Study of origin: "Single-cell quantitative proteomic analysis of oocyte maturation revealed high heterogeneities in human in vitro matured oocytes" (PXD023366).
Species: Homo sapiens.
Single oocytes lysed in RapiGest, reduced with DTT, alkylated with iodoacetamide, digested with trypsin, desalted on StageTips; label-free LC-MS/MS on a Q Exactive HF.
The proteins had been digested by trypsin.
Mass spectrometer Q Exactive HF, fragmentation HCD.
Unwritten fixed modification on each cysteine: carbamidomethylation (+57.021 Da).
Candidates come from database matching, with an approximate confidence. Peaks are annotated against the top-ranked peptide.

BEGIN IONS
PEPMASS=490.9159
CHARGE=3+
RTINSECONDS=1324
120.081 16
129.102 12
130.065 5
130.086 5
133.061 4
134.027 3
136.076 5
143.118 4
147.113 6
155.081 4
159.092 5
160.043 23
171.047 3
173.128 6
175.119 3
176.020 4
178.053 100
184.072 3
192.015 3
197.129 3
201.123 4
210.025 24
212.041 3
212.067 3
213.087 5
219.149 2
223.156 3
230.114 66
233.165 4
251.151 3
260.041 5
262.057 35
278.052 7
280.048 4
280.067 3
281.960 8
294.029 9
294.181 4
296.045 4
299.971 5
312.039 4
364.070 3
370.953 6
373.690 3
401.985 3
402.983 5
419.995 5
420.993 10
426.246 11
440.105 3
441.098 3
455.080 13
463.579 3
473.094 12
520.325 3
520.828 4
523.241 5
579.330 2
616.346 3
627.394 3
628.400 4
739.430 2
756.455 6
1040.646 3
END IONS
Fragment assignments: 147.11 -> y1 +K | 129.10 -> y1-H2O | 130.09 -> y1-NH3 | 616.35 -> y5-CH4SO | 523.24 -> b5-H2O | 120.08 -> imm(F) | 159.09 -> imm(W)
Leading candidate: QAGFHIHSLWM(+15.99)K
Est. probability: 0.60
Neutral mass: 1469.726 Da